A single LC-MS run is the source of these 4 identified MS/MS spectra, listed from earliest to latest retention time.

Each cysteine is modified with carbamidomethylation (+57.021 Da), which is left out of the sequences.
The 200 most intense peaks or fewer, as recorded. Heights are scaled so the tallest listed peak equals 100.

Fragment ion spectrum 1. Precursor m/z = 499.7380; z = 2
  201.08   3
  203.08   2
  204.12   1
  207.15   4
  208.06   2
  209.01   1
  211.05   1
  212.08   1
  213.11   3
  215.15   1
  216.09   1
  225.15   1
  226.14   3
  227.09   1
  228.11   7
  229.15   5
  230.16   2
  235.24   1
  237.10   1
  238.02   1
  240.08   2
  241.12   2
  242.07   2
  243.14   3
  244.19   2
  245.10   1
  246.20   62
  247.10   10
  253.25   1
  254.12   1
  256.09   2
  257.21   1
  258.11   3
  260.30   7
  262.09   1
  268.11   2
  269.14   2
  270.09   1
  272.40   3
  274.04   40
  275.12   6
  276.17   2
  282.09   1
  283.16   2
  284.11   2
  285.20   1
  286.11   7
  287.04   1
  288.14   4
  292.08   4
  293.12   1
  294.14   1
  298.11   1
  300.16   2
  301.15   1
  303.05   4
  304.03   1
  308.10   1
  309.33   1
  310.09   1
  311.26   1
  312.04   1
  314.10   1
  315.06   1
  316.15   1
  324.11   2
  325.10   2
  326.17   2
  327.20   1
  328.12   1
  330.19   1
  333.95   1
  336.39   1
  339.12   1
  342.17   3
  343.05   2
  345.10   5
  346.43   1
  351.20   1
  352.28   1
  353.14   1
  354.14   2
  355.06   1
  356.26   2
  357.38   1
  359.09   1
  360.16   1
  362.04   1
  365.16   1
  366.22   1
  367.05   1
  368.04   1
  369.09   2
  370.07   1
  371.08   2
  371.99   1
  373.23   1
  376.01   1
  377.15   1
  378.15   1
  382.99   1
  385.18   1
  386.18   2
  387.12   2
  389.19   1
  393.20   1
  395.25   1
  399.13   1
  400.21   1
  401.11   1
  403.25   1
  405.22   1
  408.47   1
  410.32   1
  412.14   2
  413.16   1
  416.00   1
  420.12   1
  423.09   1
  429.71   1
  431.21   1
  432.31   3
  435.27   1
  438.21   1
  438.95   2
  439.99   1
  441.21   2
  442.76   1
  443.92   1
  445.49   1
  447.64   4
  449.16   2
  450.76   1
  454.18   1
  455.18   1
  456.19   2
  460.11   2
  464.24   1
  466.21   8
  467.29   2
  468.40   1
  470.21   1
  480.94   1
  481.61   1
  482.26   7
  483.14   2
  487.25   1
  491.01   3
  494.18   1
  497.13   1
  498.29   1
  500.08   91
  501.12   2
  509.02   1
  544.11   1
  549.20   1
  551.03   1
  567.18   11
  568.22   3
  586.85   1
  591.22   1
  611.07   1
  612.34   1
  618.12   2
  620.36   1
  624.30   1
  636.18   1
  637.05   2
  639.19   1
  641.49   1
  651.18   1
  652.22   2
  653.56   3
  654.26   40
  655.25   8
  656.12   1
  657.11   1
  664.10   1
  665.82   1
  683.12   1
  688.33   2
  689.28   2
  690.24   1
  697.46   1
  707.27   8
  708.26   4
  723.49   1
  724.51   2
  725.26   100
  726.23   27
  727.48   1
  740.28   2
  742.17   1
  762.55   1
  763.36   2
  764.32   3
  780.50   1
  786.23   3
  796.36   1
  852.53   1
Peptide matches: {"SWASTYQR": "confident, 99%"}
Chemical formula: C44H63N13O14 | Intensity explained: 45% | Bond coverage: 5 of 7 | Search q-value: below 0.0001
Peaks accounted for:
246.20	a2
274.04	b2
286.11	y2-NH3
303.05	y2
345.10	b3
449.16	y3-NH3
466.21	y3
467.29	y3+i
567.18	y4
568.22	y4+i
654.26	y5
655.25	y5+i
707.27	y6-H2O
725.26	y6
726.23	y6+i

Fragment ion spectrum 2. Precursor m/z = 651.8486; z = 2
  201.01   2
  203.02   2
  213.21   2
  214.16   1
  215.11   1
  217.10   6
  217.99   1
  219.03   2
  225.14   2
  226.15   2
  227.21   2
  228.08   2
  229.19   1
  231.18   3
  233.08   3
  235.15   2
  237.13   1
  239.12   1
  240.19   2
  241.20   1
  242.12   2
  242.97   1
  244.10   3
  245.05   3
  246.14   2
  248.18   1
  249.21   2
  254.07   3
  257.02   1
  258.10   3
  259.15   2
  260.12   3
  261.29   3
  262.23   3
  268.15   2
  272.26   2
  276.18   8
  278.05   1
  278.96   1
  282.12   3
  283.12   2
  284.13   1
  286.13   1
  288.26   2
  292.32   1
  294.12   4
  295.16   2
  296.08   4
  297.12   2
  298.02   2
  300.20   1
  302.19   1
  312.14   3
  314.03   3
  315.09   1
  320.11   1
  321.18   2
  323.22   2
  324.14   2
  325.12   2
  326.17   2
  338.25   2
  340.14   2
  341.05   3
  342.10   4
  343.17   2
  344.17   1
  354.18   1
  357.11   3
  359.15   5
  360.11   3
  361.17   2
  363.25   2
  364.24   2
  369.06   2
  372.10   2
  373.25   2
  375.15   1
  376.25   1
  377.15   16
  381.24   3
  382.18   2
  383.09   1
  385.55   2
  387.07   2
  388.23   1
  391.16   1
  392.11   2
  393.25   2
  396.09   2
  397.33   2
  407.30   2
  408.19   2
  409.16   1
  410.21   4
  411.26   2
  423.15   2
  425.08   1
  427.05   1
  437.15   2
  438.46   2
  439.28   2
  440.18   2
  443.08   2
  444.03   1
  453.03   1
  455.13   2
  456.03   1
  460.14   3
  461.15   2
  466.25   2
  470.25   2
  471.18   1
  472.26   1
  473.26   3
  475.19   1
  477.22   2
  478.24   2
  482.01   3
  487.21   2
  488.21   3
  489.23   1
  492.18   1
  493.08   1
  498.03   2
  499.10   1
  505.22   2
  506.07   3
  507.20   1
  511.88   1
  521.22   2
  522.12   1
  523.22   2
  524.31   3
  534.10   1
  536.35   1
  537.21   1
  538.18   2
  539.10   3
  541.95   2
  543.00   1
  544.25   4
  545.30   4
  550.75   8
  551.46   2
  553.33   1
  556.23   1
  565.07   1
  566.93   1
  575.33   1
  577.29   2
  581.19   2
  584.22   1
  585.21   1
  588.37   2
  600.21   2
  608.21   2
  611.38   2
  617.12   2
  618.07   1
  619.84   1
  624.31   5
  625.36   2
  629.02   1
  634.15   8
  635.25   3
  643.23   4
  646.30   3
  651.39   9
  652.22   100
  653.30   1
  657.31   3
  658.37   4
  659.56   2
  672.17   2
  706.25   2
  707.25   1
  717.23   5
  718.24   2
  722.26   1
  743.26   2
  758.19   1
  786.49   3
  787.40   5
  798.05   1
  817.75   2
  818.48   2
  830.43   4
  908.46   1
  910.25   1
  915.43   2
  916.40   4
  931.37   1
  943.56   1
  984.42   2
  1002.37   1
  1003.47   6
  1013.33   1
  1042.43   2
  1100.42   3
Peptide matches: {"ETELLAADVVSR": "confident, 99%"}
Chemical formula: C55H95N15O21 | Intensity explained: 8% | Bond coverage: 8 of 11 | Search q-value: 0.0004
Peaks accounted for:
203.02	a2
231.18	b2
262.23	y2
342.10	b3-H2O
359.15	y7^2
455.13	b4-H2O
460.14	y4
473.26	b4
575.33	y5
646.30	y6
657.31	b6
717.23	y7
718.24	y7+i
830.43	y8
943.56	y9

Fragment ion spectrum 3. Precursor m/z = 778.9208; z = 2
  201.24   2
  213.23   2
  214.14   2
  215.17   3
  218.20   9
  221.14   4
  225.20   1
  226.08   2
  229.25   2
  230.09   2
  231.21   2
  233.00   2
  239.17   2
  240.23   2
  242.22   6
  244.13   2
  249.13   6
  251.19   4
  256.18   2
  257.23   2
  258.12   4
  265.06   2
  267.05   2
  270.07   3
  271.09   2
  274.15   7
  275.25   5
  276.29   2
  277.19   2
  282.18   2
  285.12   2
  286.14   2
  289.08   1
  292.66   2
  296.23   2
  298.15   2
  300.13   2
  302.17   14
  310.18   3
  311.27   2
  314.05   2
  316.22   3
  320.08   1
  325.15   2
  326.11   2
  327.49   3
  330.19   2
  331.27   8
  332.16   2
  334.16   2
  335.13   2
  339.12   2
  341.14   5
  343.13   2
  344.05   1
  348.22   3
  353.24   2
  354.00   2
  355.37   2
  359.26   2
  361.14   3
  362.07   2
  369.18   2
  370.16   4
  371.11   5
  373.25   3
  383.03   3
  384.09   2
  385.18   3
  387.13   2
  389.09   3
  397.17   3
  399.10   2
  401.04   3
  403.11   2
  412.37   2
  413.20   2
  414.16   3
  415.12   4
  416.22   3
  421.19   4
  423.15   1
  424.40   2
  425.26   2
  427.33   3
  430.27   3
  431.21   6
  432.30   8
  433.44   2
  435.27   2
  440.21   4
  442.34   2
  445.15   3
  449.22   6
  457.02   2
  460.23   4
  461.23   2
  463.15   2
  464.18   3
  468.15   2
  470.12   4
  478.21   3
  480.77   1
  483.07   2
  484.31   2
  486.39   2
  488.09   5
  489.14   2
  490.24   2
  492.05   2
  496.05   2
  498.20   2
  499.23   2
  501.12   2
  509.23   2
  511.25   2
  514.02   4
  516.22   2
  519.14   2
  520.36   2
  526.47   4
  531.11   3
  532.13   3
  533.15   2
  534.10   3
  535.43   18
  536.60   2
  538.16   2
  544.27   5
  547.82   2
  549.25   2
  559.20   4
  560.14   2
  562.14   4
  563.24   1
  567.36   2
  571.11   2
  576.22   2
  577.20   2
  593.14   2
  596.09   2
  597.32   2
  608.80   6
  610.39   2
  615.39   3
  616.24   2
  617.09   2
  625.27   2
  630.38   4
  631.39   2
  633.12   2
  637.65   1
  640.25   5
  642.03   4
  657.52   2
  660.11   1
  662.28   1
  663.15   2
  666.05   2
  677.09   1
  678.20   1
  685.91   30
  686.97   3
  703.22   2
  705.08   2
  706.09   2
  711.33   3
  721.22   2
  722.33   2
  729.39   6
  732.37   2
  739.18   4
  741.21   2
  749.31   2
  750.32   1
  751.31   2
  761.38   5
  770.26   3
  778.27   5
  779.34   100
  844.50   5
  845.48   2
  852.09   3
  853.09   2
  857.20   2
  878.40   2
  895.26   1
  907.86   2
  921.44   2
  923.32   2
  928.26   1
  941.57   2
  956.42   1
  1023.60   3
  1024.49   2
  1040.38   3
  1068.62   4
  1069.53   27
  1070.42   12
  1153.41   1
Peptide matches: {"VSPGFPQDVAEVIAK": "confident, 99%"}
Chemical formula: C71H113N17O22 | Intensity explained: 21% | Bond coverage: 10 of 14 | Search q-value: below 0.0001
Peaks accounted for:
218.20	y2
256.18	a3
331.27	y3
341.14	b4
430.27	y4
460.23	a5
470.12	b5-H2O
488.09	b5
535.43	y10^2
559.20	y5
560.14	y5+i
630.38	y6
631.39	y6+i
685.91	y13^2
729.39	y7
844.50	y8
845.48	y8+i
1069.53	y10
1070.42	y10+i

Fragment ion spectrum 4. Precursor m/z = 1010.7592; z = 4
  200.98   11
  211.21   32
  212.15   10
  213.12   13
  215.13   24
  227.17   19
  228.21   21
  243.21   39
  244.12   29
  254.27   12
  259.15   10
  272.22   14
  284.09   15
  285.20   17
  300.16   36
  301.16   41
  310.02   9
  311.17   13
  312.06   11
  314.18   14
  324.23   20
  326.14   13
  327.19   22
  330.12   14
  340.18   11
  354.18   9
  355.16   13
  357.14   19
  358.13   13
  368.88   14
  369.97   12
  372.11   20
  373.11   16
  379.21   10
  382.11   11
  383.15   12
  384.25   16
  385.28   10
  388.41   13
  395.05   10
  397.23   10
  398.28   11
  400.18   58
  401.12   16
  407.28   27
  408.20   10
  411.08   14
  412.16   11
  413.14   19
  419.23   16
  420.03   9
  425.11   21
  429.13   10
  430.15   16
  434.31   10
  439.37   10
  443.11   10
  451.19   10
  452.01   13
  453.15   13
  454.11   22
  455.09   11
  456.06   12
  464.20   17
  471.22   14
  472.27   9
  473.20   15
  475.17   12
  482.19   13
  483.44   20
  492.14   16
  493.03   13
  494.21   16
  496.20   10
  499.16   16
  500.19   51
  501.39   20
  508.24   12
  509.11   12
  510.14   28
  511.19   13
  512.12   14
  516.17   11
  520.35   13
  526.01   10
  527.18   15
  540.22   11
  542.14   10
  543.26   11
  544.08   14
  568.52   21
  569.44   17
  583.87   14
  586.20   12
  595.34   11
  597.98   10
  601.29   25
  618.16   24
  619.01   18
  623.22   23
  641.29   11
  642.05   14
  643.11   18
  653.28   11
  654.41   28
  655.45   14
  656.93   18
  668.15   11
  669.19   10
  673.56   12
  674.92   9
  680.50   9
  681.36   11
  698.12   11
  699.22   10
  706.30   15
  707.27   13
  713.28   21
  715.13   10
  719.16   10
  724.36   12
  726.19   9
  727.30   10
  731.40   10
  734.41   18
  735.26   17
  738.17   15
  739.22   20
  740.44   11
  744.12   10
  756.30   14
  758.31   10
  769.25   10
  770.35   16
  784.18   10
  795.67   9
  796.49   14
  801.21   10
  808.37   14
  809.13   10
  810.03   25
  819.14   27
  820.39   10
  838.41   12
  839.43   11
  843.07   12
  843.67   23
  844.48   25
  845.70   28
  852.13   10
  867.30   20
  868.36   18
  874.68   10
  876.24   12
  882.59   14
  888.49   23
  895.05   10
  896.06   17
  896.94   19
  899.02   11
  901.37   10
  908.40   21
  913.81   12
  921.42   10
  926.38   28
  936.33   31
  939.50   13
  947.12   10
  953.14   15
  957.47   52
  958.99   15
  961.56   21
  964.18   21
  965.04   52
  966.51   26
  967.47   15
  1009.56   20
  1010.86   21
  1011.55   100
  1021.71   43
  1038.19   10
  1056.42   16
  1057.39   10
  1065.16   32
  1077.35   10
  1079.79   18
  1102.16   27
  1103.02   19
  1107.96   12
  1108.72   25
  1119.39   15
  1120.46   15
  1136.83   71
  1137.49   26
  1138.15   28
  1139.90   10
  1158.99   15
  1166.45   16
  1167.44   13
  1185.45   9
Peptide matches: {"EGLPILTIEEAVLEGGFGSSILEFAHDQGEYHTPIDR": "fairly confident, 90%"}
Chemical formula: C181H275N45O60 | Intensity explained: 11% | Bond coverage: 11 of 36 | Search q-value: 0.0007
Peaks accounted for:
300.16	b3
397.23	b4
500.19	y4
501.39	y4+i
510.14	b5
601.29	y5
623.22	b6
724.36	b7
901.37	y7
957.47	b19^2
966.51	b9
967.47	b9+i
1136.83	y20^2

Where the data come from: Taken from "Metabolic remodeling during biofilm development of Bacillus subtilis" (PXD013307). Material from Bacillus subtilis subsp. subtilis NCIB 3610 = ATCC 6051 = DSM 10 was analysed. Conditions of this sample: strain: NCIB 3610; material: pellicle biofilm cells; time: 28 h. Digest: trypsin. Note that fragmentation was by HCD. Fragments were measured at unit resolution, so match them within 0.5 m/z.